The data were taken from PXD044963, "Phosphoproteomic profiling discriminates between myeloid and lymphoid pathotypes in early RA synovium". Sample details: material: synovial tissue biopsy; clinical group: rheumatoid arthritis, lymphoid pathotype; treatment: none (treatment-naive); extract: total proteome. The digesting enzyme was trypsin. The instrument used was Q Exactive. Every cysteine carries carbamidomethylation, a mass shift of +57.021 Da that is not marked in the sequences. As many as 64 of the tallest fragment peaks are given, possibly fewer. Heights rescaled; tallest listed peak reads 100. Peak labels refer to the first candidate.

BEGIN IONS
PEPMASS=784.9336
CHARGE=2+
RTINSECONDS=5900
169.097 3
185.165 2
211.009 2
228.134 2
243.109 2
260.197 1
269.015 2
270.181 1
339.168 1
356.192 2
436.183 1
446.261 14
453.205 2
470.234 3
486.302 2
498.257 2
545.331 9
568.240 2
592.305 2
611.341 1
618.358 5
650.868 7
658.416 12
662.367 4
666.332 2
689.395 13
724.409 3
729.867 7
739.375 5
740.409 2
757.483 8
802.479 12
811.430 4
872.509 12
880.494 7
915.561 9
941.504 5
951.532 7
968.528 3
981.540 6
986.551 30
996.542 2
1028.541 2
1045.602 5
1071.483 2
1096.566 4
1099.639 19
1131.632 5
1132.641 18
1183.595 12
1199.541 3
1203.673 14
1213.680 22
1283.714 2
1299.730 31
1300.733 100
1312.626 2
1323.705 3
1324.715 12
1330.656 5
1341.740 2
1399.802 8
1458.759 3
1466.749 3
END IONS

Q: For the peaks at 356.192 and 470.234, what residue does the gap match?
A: The difference is 114.042, which corresponds to asparagine (N), residue mass 114.043.

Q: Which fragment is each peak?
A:
  446.26 y4
  545.33 y5 +V
  658.42 y6 +L
  757.48 y7 +V
  872.51 y8 +D
  986.55 y9 +N
  1099.64 y10 +L
  1213.68 y11 +N
  1341.74 y12 +Q
  228.13 b2 +LN
  356.19 b3 +Q
  470.23 b4 +N
  1324.72 y12-NH3
  662.37 y12-H2O^2
  339.17 b3-NH3
  453.21 b4-NH3
  270.18 int LVG

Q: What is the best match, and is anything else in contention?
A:
- LNQNLNDVLVGLEK	0.98

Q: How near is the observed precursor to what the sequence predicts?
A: Using the theoretical m/z of 784.9358, one obtains an error of -2.8 ppm.

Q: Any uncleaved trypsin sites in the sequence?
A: Count: 0.

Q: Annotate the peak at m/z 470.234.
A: m/z 470.234 is assigned as b4, that is, the first 4 residues (LNQN), charge 1+.